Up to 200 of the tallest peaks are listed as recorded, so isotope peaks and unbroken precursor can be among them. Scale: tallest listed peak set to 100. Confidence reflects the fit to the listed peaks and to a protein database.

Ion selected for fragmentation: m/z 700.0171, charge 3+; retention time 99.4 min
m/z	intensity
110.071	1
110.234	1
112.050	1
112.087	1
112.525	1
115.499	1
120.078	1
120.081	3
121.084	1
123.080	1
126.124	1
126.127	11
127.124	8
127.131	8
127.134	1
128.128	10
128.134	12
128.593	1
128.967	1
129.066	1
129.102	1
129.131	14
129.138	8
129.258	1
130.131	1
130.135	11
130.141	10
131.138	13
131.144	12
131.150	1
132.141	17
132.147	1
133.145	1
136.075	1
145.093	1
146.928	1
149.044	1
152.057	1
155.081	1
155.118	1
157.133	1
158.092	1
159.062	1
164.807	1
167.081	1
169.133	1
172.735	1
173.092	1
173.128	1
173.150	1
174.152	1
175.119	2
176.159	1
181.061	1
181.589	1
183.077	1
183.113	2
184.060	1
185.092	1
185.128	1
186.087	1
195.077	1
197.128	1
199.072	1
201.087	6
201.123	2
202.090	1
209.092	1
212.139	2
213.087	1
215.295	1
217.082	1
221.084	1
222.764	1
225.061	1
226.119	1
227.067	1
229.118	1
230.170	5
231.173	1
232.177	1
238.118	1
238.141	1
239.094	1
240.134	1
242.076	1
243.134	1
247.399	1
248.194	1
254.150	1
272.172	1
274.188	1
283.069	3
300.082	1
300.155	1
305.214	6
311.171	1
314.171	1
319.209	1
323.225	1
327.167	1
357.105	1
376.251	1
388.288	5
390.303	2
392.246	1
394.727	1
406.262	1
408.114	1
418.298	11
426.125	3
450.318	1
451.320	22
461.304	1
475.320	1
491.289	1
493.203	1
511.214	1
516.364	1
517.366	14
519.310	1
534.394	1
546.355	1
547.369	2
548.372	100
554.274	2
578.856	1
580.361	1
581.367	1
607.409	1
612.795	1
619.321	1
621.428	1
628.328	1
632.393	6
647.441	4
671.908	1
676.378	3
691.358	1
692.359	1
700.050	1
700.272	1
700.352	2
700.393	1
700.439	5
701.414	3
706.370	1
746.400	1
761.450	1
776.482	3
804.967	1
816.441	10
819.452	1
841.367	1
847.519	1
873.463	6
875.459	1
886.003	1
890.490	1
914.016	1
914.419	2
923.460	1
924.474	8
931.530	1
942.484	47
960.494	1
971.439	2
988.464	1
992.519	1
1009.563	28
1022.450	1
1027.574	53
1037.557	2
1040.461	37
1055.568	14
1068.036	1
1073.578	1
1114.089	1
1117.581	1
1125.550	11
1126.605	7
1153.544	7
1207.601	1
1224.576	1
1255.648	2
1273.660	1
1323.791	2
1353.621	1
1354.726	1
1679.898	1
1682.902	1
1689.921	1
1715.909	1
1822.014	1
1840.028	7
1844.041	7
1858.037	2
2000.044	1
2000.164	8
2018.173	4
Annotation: 451.320 y(1) | 548.372 y(2) | 647.441 y(3) | 776.482 y(4) | 847.519 y(5) | 418.298 b(1) | 517.366 b(2) | 632.393 b(3) | 914.419 b(5) | 971.439 b(6) | 816.441 b(5)-H3PO4 | 873.463 b(6)-H3PO4 | 1040.461 b(7)-H3PO4 | 1153.544 b(8)-H3PO4 | 1224.576 b(9)-H3PO4 | 1353.621 b(10)-H3PO4 | 390.303 a(1) | 157.133 internal LA-CO | 169.133 internal VP-CO | 173.092 internal AE-CO | 183.077 internal AE-H2O | 185.128 internal LA | 197.128 internal VP | 201.087 internal AE | 201.123 internal EV-CO | 229.118 internal EV | 300.155 internal AEV | 314.171 internal LAE | 305.214 tag ion | 126.124 reporter | 126.127 reporter | 127.124 reporter | 127.131 reporter | 127.134 reporter | 128.128 reporter | 128.134 reporter | 129.131 reporter | 129.138 reporter | 130.131 reporter | 130.135 reporter | 130.141 reporter | 131.138 reporter | 131.144 reporter | 131.150 reporter | 132.141 reporter | 132.147 reporter | 133.145 reporter | 202.090 internal AE M+1
Possible identities:
  (tmtpro)-LVDS(ph)DGS(ph)LAEVPK(tmtpro) (confidence 99%)
Mods: a TMTpro tag on the N-terminus, phosphorylation on S4, phosphorylation on S7 and a TMTpro tag on K13 | Calculated monoisotopic mass: 2097.0293 Da | Precursor error: +0.1 ppm | Intensity explained: 55% | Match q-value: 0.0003 | Organism: Mus musculus | Residues the ladder does not order: S4-D5, S7-L8

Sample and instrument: Organism(s): Mus musculus. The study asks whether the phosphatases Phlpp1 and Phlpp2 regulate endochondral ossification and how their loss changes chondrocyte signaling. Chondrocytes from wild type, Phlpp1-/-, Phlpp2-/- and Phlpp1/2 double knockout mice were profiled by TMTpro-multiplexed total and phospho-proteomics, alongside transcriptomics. Conditions of this sample: material: chondrocytes; extract: phosphopeptide enriched (Fe-NTA); fraction: 04. Cleaved with trypsin. The spectra were recorded on Orbitrap Fusion Lumos.